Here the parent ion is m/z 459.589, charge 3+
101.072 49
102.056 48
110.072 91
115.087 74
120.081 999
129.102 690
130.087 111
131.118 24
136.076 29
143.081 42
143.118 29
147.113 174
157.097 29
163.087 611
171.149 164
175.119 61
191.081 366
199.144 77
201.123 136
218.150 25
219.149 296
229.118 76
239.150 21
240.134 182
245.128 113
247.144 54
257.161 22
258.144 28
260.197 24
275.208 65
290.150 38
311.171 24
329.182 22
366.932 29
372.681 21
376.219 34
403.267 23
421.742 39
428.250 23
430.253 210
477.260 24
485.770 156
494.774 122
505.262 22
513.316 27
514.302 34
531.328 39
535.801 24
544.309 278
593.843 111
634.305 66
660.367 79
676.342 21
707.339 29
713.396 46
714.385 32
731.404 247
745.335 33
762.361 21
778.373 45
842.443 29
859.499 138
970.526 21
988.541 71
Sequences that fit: {"[Carbamyl]-FVVEKAEQQKK": "99%"}
Chemical formula: C61H101N17O19
Calculated monoisotopic mass: 1375.7460 Da
Bonds covered: 10 of 10
Taxon: Homo sapiens
Precursor neutral mass: 1375.745 Da
Identified fragments:
101.072 49 imm Q
102.056 48 imm E
110.072 91 ?
115.087 74 ?
120.081 999 imm F
129.102 690 y1-H2O
130.087 111 y1-NH3
131.118 24 ?
136.076 29 ?
143.081 42 ?
143.118 29 ?
147.113 174 y1
157.097 29 ?
163.087 611 a1
171.149 164 internal-VV-CO
175.119 61 ?
191.081 366 b1
199.144 77 internal-VV
201.123 136 internal-VE-CO
218.150 25 ?
219.149 296 ?
229.118 76 internal-VE
239.150 21 ?
240.134 182 internal-EK-H2O
245.128 113 ?
247.144 54 ?
257.161 22 internal-QK
258.144 28 internal-EK
260.197 24 ?
275.208 65 y2
290.150 38 b2
311.171 24 internal-EKA-H2O
329.182 22 internal-EKA
366.932 29 ?
372.681 21 ?
376.219 34 ?
403.267 23 y3
421.742 39 y7-NH3++
428.250 23 internal-VEKA
430.253 210 y7++
477.260 24 ?
485.770 156 y8-H2O++
494.774 122 y8++
505.262 22 ?
513.316 27 y4-H2O
514.302 34 y4-NH3
531.328 39 y4
535.801 24 y9-NH3++
544.309 278 y9++
593.843 111 y10++
634.305 66 ?
660.367 79 y5
676.342 21 ?
707.339 29 ?
713.396 46 y6-H2O
714.385 32 ?
731.404 247 y6
745.335 33 ?
762.361 21 ?
778.373 45 ?
842.443 29 ?
859.499 138 y7
970.526 21 y8-H2O
988.541 71 y8

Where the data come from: The specimen is from Homo sapiens. Experimental condition: material: lung tissue; clinical group: lung squamous cell carcinoma tumor; method: label-free LC-MS/MS, Q Exactive, basic reversed-phase fractionation; fraction: bRPLC fraction 06. The proteins had been digested by trypsin. Ions fragmented via HCD.